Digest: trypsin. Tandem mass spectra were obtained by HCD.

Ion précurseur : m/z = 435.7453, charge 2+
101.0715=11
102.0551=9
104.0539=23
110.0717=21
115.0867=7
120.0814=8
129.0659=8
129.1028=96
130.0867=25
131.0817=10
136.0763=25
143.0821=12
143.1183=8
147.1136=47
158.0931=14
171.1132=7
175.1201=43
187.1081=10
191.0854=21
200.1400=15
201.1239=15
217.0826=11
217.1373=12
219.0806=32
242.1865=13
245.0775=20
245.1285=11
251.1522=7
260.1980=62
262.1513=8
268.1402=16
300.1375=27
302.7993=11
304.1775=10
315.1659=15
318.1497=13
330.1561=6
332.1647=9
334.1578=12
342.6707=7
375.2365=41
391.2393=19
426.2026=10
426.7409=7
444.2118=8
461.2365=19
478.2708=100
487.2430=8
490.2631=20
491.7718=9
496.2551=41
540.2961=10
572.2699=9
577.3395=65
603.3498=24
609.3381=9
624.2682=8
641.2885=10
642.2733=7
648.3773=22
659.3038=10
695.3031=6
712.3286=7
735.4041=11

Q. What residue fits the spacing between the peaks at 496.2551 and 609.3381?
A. A difference of 113.0830 is observed; it matches leucine or isoleucine (L/I), residue mass 113.0841.

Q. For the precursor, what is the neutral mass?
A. Computed: 869.476 Da. Method: (m/z − 1.00728) × 2.

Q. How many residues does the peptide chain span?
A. Residue count: 7.

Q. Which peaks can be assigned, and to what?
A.
175.1201,y1
262.1513,y2
375.2365,y3
490.2631,y4
603.3498,y5
268.1402,b2
496.2551,b4
609.3381,b5
158.0931,y1-NH3
245.1285,y2-NH3
426.7409,parent-H2O++
101.0715,Q immonium

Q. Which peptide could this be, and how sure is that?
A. (-17.03)-QRIDISR - 98%
Further peaks fit a co-eluting peptide: AKDEQSAVSMLK [z=3] - y1 147.1136, b2 200.1400, y2 260.1980, b3 315.1659, y3 391.2393, b4 444.2118, y4 478.2708, b5 572.2699, y5 577.3395, y6 648.3773, b6 659.3038